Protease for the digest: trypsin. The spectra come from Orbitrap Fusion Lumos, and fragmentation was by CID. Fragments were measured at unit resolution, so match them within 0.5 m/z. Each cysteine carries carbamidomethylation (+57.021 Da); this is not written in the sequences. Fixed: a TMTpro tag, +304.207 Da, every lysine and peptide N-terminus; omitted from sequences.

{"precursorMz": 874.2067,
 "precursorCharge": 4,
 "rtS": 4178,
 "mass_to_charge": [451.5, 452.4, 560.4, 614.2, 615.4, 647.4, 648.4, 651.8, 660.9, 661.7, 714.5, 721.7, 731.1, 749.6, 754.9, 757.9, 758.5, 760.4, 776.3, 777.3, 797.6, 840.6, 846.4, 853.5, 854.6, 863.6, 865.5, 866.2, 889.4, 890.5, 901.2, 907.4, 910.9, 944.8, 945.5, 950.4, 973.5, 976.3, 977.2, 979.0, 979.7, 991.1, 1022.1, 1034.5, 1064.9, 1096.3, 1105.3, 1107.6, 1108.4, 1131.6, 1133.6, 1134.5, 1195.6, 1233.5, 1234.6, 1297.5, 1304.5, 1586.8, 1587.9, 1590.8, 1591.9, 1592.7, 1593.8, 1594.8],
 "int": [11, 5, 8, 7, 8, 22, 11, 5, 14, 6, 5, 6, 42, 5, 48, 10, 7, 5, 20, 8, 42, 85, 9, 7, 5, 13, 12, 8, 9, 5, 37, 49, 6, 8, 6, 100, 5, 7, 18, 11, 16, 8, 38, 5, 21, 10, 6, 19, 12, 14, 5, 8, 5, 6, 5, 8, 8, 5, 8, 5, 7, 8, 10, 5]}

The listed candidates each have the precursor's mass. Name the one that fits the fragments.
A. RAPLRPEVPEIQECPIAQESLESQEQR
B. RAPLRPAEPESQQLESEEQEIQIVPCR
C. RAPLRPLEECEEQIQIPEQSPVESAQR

Best fit: A
b and y ions with a match: 21 for A, 5 for B and 5 for C.

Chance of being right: 99%
Annotation: y4 (560.4), y5 (647.4), y6 (776.3), y7 (889.4), y8 (976.3), y10 (1233.5), y11 (1304.5), y13++ (757.9), b12++ (846.4), b16+++ (731.1), b17++ (1131.6), b17+++ (754.9), b18+++ (797.6), b19+++ (840.6), b23+++ (979.0), b25+++ (1064.9), a4 (714.5), b9++ or b14+++ (660.9), b7-NH3 or b26+++ (1107.6), y5 isotope (648.4), y6 isotope (777.3), y7 isotope (890.5), y10 isotope (1234.6)